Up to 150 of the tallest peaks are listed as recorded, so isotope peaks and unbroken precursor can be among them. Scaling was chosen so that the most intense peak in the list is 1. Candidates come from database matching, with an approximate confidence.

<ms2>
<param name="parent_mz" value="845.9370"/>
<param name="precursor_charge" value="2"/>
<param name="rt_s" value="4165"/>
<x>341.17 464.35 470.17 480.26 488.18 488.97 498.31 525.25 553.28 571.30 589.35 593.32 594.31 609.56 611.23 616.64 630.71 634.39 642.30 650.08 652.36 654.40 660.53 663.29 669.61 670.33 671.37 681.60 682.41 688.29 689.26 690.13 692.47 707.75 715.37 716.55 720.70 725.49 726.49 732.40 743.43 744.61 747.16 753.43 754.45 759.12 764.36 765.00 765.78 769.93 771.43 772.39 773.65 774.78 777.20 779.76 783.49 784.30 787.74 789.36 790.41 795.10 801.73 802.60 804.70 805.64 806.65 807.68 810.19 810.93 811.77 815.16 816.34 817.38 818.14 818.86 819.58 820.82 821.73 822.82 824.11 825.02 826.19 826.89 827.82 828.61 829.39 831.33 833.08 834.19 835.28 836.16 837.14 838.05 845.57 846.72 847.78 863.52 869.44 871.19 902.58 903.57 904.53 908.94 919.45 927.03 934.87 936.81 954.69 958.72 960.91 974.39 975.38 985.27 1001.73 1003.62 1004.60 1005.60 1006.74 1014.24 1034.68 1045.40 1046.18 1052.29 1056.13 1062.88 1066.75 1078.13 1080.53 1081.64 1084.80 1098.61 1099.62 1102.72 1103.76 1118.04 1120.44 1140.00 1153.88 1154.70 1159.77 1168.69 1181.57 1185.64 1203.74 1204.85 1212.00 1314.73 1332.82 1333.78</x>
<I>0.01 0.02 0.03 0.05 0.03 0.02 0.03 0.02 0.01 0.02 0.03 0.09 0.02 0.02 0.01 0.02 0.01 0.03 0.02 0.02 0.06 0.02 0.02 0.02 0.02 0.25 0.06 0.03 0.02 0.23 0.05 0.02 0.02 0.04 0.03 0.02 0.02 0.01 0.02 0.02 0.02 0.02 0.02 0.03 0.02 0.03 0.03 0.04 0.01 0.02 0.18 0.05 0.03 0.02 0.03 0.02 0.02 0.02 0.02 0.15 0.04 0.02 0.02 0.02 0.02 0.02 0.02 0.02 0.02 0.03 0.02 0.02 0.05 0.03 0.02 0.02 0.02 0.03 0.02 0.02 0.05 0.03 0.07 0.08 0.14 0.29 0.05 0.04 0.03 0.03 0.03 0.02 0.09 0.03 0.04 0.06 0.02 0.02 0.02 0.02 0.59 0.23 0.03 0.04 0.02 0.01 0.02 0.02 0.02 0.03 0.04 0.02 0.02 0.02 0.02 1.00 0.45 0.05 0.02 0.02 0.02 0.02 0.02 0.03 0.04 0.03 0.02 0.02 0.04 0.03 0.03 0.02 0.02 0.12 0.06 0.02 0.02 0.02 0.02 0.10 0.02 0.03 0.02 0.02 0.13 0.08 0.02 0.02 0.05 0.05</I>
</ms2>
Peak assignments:
464.35: y4
593.32: y5
692.47: y6
902.58: y8
1003.62: y9
1102.72: y10
1203.74: y11
1332.82: y12
488.18: b5
589.35: b6
688.29: b7
789.36: b8
470.17: b5-H2O
670.33: b7-H2O
771.43: b8-H2O
1080.53: b11-H2O
837.14: precursor-H2O²⁺
594.31: y5 M+1
689.26: b7 M+1
772.39: b8-H2O M+1
790.41: b8 M+1
903.57: y8 M+1
1004.60: y9 M+1
1081.64: b11-H2O M+1
1103.76: y10 M+1
1204.85: y11 M+1
1333.78: y12 M+1
First choice: GDSVETVTPLVEAAFR
P(correct): 99%
Formula: C74H119N19O26 | Calculated mass: 1689.8574 Da | Error: +1.2 ppm | Intensity explained: 54% | Bond coverage: 8 of 15 | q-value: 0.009 | Protein match: GIY-YIG nuclease family protein (JK351_10020, A0A8T5CDI0) | Location: 155-170

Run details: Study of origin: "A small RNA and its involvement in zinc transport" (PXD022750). Sample source (organism): Haloferax volcanii. Experimental condition: strain: H66; genotype: wild type; material: cells; extract: cytosolic fraction; medium: Hv-Ca medium with uracil; time: exponential phase (OD650 0.6-0.74). The proteins had been digested by trypsin. Peptides were fragmented with CID and the spectra were recorded on LTQ Orbitrap Velos. Fragments were measured at unit resolution, so match them within 0.5 m/z.